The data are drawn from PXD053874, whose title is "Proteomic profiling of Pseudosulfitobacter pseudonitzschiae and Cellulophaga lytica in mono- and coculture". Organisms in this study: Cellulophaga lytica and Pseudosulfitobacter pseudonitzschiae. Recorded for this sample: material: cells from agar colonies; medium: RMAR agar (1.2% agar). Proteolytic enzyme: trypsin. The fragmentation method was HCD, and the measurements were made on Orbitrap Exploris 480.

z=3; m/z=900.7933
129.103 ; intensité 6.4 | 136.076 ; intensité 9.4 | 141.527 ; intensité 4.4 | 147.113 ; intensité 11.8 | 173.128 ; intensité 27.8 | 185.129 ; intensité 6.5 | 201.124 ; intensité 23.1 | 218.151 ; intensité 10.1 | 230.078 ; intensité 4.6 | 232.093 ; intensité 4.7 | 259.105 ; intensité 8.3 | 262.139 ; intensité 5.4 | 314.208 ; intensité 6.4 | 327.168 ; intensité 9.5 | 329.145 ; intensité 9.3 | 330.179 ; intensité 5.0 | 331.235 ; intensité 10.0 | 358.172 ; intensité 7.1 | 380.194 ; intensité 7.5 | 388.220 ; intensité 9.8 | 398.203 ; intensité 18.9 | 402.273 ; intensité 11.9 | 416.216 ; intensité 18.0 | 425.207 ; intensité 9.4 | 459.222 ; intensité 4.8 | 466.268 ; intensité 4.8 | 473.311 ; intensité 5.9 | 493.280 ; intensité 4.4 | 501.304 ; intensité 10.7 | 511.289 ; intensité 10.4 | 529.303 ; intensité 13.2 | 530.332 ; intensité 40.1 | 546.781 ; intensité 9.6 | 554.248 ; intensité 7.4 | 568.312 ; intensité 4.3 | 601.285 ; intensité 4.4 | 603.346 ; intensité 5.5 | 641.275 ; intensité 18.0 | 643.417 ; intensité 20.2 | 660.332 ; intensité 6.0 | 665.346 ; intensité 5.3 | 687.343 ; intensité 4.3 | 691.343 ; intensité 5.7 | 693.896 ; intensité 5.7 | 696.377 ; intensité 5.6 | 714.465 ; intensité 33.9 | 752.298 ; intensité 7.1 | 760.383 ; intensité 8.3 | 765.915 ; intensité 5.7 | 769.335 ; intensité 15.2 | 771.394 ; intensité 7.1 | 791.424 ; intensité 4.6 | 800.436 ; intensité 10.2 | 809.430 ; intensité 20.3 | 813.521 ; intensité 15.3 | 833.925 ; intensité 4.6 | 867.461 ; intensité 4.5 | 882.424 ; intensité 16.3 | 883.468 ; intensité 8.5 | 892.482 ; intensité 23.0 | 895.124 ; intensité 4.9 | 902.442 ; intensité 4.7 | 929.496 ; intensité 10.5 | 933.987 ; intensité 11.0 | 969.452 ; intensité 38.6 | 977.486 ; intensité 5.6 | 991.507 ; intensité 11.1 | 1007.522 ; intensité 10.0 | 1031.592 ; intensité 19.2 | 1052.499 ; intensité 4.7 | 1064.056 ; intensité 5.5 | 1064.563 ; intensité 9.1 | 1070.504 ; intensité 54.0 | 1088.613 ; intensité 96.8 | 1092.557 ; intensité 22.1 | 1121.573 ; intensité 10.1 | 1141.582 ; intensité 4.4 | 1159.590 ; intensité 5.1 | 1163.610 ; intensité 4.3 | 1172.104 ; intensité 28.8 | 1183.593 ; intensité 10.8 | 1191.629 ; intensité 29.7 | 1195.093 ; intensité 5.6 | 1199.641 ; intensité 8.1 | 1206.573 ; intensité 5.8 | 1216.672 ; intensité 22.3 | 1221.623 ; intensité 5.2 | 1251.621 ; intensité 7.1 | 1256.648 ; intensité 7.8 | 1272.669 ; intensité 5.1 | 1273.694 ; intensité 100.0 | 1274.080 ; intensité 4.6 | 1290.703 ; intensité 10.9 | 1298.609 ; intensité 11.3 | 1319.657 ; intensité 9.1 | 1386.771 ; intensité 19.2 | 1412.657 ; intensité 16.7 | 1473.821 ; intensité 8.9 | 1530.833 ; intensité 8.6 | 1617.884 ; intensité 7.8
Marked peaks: 147.113 [y1 +K], 691.343 [y6], 833.925 [y14²⁺], 933.987 [y16²⁺ +SI], 1007.522 [y17²⁺ +F], 1064.056 [y18²⁺ +L], 1121.573 [y19²⁺ +D], 1172.104 [y20²⁺ +T], 1221.623 [y21²⁺ +V], 259.105 [b3 +GSN], 358.172 [b4 +V], 459.222 [b5 +T], 687.343 [b7 +DL], 129.103 [y1-H2O], 330.179 [a4], 895.124 [parent-NH3³⁺], 1064.563 [y18²⁺ M+1]
Peptide: GSNVTDLFSIKEFENSKIGQEMVK (0.90)
Mods: none | Calculated mass: 2699.3476 Da | Precursor mass error: +3.9 ppm | Backbone bonds with an ion: 9 of 23 | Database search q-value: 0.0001 | Protein: DUF4836 family protein (Celly_1263, F0RGR2) | Organism: Cellulophaga lytica
Probable second peptide in the scan: IASGSLGQGMSVAIGAALAK (2+), giving 185.129 [b2], 218.151 [y2], 331.235 [y3], 402.273 [y4], 416.216 [b5], 473.311 [y5], 529.303 [b6], 530.332 [y6], 643.417 [y7], 813.521 [y9], 902.442 [b10], 1031.592 [y11], 1088.613 [y12], 1216.672 [y13], 1272.669 [b14], 1273.694 [y14], 1386.771 [y15], 1473.821 [y16], 1530.833 [y17]